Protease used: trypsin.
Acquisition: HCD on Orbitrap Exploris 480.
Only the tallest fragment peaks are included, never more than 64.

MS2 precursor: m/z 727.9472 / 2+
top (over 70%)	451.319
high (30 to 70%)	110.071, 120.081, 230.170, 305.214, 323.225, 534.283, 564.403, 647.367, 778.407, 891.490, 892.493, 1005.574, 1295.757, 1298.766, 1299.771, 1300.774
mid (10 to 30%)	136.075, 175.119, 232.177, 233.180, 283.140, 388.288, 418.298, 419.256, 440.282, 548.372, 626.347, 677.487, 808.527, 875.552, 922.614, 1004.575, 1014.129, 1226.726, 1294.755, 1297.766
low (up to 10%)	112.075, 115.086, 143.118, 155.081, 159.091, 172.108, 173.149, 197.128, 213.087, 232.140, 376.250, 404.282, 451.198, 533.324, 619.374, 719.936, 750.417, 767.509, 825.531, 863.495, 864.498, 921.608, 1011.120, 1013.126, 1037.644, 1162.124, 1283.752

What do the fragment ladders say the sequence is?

Precursor: m/z 727.9472; charge: 2+; neutral mass: 1453.880 Da.

y series read C-terminus first; origin at water plus a proton (19.018):
y1 451.319: +432.301 = K(+304.21)
y2 564.403: +113.084 = L/I
y3 677.487: +113.084 = L/I
y4 808.527: +131.040 = M
y5 921.608: +113.081 = L/I
From the final y ion to the full peptide (MH+): 533.28 = possibly D + N, after taking off the terminal +304.21

Here is the b series, read from the N-terminus and starting from a proton (1.007):
b1 419.256: +418.249 = N with the terminal +304.21
b2 534.283: +115.027 = D
b3 647.367: +113.084 = L/I
b4 778.407: +131.040 = M
b5 891.490: +113.083 = L/I
b6 1004.575: +113.085 = L/I
Last b ion to whole peptide (MH+, less water): 432.30 = K(+304.21)

Spectrum assigned to [+304.2071]-NDIMLIK[+304.2071] (calc. 1453.882 Da). Caveat: nothing in these steps tells L from I.

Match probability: 95%
Marked peaks: y(1) at 451.319; b(2) at 534.283; b(4) at 778.407; y(2) at 564.403; whole tag at 305.214; b(5) at 891.490; b(3) at 647.367; y(3) at 677.487; b(1) at 419.256; b(6) at 1004.575; y(4) at 808.527; a(4) at 750.417; y(5) at 921.608; a(3) at 619.374; a(5) at 863.495